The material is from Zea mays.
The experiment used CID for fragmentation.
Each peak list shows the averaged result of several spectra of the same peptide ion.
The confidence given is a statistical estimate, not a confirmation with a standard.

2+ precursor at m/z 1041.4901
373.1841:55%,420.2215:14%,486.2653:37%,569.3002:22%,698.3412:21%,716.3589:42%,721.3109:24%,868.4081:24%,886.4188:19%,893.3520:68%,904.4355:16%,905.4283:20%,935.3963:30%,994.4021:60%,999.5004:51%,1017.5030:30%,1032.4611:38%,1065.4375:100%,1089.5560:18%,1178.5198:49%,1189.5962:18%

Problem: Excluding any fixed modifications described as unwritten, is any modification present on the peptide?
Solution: Modified: yes (carbamidomethylation on C3 and carbamidomethylation on C17).

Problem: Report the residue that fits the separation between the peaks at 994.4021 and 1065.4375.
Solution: The spacing of 71.0354 matches alanine (A), whose residue mass is 71.0371.

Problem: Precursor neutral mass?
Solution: 2080.966 Da, i.e. (m/z − 1.00728) × 2.

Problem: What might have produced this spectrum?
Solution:
* LVC[Carbamidomethyl]LTESTIATGDDEGC[Carbamidomethyl]IK (confidence 0.99)

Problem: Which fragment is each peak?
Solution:
373.1841	b3
420.2215	y3
486.2653	b4
569.3002	b5-18
698.3412	b6-18
716.3589	b6
721.3109	y6
886.4188	b8-18
893.3520	y8
904.4355	b8
935.3963	y17(2+)
994.4021	y9
999.5004	b9-18
1017.5030	b9
1032.4611	p-18(2+)
1065.4375	y10
1178.5198	y11
1189.5962	b11

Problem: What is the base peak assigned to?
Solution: It is y10 at m/z 1065.4375: the last 10 residues (ATGDDEGCIK), charge 1+.